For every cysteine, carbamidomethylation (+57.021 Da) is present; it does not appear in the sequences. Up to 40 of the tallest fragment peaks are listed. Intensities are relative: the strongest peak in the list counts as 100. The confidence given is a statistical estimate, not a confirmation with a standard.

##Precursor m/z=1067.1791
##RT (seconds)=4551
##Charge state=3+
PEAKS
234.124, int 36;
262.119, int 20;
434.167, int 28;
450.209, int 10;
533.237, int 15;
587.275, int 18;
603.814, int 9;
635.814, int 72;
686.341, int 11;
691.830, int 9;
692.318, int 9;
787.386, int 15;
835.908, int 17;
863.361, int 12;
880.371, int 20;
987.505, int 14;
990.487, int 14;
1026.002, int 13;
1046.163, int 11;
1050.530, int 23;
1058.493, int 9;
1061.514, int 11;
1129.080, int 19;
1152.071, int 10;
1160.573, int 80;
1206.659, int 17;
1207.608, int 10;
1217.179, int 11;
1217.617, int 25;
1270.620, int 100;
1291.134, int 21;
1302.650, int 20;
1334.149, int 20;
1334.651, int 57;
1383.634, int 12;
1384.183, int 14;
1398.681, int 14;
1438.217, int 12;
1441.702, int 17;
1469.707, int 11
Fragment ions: 450.21 is y4, 587.28 is y5, 686.34 is y6, 787.39 is y7, 987.51 is y9, 1270.62 is y12, 635.81 is y12++, 1398.68 is y13, 990.49 is y18++, 1026.00 is y19++, 1061.51 is y20++, 1160.57 is y22++, 1334.15 is y25++, 1469.71 is y28++, 262.12 is b2, 434.17 is b4, 533.24 is b5, 1383.63 is b13, 603.81 is y12-CH4SO++, 863.36 is b8-NH3, 234.12 is a2, 1334.65 is y25++ isotope
Ranked matches: {"NFGDVSM(+15.99)LPTAAYFTGLQPGESITVHM(+15.99)AGR": "99%"}
Modified residues: oxidation on M7 and oxidation on M27
Theoretical neutral mass: 3198.5114 Da
Matched intensity: 68%
Cleavages seen: 15 of 29
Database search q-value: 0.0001
Source protein: pyruvate carboxylase (TGME49_284190, S8F846)
Location: 1240-1269
Observed mass: 3198.515 Da

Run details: Taxonomy: Toxoplasma gondii ME49. Recorded for this sample: extract: streptavidin enrichment of biotinylated proteins, in-gel tryptic digest. Digestion was done with trypsin.